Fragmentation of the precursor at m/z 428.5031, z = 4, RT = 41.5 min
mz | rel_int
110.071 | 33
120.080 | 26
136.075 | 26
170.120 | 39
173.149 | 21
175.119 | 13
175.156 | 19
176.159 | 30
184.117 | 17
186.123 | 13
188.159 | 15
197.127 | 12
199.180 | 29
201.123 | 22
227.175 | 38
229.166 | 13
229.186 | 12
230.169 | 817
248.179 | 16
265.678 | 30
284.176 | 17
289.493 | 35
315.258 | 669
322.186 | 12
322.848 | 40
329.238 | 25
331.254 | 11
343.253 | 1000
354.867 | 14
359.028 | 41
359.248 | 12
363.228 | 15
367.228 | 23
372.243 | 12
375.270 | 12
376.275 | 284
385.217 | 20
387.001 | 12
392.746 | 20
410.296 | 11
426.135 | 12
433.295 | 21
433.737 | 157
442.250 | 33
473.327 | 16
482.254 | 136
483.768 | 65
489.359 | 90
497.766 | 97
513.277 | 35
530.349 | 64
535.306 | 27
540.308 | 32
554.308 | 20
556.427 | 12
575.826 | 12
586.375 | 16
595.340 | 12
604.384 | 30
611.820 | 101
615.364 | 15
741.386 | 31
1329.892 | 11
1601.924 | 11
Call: (tmt)-HDIRN(deam)QLDLK(tmt)
ID confidence: 98%
Modifications: a TMT 6/10/11-plex tag on the N-terminus, deamidation on N5 and a TMT 6/10/11-plex tag on K10
Theoretical neutral mass: 1709.9830 Da
Mass error: +0.2 ppm
Intensity explained: 42%
Backbone bonds with an ion: 8 of 9
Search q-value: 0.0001
Source protein: FMN hydroxy acid dehydrogenase domain-containing protein (HAO2, A0ABI8A0E3)
Location: 167-176
Neutral mass: 1709.983 Da
Residues the ladder does not order: R4-N5
Peaks accounted for: 376.275 is y(1) | 489.359 is y(2) | 604.384 is y(3) | 367.228 is b(1) | 184.117 is b(1)++ | 482.254 is b(2) | 595.340 is b(3) | 433.737 is b(5)++ | 289.493 is b(5)+++ | 497.766 is b(6)++ | 554.308 is b(7)++ | 611.820 is b(8)++ | 359.248 is y(1)-NH3 | 586.375 is y(3)-H2O | 385.217 is int. DIR | 513.277 is int. IRN(deam)Q | 110.071 is imm H | 230.169 is cleaved tag

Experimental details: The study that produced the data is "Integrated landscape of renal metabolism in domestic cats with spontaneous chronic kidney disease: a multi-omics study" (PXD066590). Derived from Felis catus. Digestion enzyme: trypsin. Mass spectrometer used: Orbitrap Fusion Lumos.